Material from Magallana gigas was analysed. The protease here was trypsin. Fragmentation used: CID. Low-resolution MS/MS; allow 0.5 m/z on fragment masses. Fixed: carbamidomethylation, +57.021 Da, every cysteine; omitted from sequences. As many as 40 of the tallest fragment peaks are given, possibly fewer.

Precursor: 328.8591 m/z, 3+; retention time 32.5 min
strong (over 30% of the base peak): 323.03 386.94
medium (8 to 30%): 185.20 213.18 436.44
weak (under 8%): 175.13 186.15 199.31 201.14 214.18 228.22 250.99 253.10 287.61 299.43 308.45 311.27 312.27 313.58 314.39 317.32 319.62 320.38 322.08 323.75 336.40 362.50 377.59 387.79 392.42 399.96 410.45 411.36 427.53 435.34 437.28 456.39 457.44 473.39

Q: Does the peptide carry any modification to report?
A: Modifications to report: none.

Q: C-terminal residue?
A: R = arginine.

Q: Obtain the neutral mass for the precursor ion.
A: M = (m/z − 1.00728) × 3 = 983.555 Da.

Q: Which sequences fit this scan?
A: IVTPYHVR 99%

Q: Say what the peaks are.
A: 185.20 a2, 213.18 b2, 323.03 precursor-H2O^3, 336.40 y5^2, 386.94 y6^2, 436.44 y7^2

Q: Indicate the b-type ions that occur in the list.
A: b2.

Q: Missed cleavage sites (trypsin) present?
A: No missed cleavages.

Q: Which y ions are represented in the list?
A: y5, y6 and y7.